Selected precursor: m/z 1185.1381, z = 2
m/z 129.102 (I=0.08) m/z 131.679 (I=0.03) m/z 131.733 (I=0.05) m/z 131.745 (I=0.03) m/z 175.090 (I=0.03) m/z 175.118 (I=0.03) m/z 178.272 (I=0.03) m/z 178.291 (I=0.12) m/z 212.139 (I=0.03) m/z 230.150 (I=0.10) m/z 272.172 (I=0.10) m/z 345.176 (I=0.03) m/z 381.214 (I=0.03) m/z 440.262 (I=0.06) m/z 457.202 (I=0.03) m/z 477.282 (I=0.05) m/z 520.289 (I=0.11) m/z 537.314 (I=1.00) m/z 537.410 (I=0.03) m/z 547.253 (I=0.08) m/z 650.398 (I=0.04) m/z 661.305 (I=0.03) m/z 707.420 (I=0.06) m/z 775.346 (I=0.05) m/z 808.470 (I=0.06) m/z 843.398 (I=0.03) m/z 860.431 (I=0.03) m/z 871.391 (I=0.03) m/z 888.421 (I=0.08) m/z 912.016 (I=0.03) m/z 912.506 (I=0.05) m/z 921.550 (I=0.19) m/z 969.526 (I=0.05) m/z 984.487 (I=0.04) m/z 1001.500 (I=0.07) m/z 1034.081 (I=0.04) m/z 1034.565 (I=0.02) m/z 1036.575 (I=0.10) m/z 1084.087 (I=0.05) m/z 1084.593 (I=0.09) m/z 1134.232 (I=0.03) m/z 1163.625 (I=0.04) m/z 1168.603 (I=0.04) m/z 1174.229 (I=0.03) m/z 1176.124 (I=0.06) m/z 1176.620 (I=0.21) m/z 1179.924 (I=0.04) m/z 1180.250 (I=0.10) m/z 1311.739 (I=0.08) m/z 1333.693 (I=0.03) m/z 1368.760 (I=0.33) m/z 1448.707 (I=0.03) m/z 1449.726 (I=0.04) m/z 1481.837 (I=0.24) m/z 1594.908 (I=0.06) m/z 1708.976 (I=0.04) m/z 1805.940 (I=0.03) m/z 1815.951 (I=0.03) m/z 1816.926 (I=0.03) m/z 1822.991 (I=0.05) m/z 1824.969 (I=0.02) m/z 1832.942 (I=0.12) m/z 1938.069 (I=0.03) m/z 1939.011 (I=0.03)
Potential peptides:
1) AMTKDNNLLGKFDLTGIPPAPR | 99%
Modifications: none
Molecular formula: C105H173N29O31S
Theoretical neutral mass: 2368.2573 Da
Mass error: +1.8 ppm
Share of listed intensity explained: 80%
Bonds covered: 17 of 21
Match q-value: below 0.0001
Order not fixed by the main ion series: A1-M2, T3-K4, K11-F12, P19-A20
Annotation: y1 175.118 | y2 272.172 | y4 440.262 | y5 537.314 | y6 650.398 | y7 707.420 | y8 808.470 | y9 921.550 | y10 1036.575 | y12 1311.739 | y13 1368.760 | y14 1481.837 | y15 1594.908 | y16 1708.976 | y17 1822.991 | y17++ 912.016 | y18 1938.069 | y18++ 969.526 | y20++ 1084.087 | b5 547.253 | b6 661.305 | b7 775.346 | b8 888.421 | b9 1001.500 | b12 1333.693 | b13 1448.707 | b16++ 860.431 | b17 1832.942 | y5-NH3 520.289 | b8-NH3 871.391 | b9-NH3 984.487 | b11-H2O 1168.603 | b17-NH3 1815.951 | a2 175.090 | precursor-H2O++ 1176.124 | precursor-NH3++ 1176.620 | internal-TK-H2O 212.139 | internal-TK 230.150 | internal-TKD 345.176 | internal-DNNL 457.202 | y20++ iso1 1084.593

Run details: Source species: Mus musculus. Recorded for this sample: material: chromatoid body from testis; genotype: control (Smg6 floxed, Ngn3-Cre negative); extract: DDX4 immunoprecipitation (chromatoid body isolation). Enzyme used for proteolysis: trypsin. Instrument: LTQ Orbitrap Elite, HCD.